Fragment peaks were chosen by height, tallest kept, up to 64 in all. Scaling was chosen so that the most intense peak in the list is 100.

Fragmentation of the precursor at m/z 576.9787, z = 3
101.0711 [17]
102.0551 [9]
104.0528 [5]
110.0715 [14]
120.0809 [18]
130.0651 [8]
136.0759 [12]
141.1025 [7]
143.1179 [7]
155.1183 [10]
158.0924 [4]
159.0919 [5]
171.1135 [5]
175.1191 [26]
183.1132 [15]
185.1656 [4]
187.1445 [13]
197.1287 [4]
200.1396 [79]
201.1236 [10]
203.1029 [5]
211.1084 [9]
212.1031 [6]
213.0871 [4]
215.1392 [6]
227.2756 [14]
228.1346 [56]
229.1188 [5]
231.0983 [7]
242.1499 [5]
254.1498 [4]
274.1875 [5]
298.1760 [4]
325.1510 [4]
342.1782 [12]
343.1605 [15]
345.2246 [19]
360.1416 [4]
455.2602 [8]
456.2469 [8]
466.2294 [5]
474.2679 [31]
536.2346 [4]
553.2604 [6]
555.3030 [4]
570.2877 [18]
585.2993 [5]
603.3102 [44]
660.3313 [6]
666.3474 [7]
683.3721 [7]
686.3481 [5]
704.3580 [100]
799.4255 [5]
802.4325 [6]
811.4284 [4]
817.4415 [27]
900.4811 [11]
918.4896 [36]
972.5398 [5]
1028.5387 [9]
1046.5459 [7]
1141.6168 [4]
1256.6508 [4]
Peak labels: 101.0711 = imm Q; 102.0551 = imm E; 143.1179 = internal-AV-CO; 158.0924 = y1-NH3+; 171.1135 = internal-AV; 175.1191 = y1+; 187.1445 = internal-TL-CO; 197.1287 = internal-TL-H2O; 200.1396 = a2+; 201.1236 = internal-LD-CO; 203.1029 = internal-TE-CO; 211.1084 = b2-NH3+; 213.0871 = internal-TE-H2O; 215.1392 = internal-TL; 228.1346 = b2+; 229.1188 = internal-LD; 231.0983 = internal-TE; 242.1499 = internal-LQ; 274.1875 = y2+; 325.1510 = b3-NH3+; 342.1782 = b3+; 343.1605 = internal-NLD; 345.2246 = y3+; 360.1416 = internal-TEE; 455.2602 = b4+; 456.2469 = internal-LNLD; 474.2679 = y4+; 553.2604 = b5-NH3+; 570.2877 = b5+; 585.2993 = y5-H2O+; 603.3102 = y5+; 666.3474 = b6-NH3+; 683.3721 = b6+; 686.3481 = y6-H2O+; 704.3580 = y6+; 799.4255 = y7-H2O+; 811.4284 = b7+; 817.4415 = y7+; 900.4811 = y8-H2O+; 918.4896 = y8+; 1028.5387 = y9-H2O+; 1046.5459 = y9+; 1141.6168 = y10-H2O+; 1256.6508 = y11-H2O+
Peptide candidates:
- NLNLDLQTLTEEAVR, 99%
PTMs: none
Molecular formula: C73H125N21O27
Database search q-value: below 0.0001
Observed mass: 1727.914 Da

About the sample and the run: The protein sample was treated with trypsin for digestion. Fragmentation: HCD.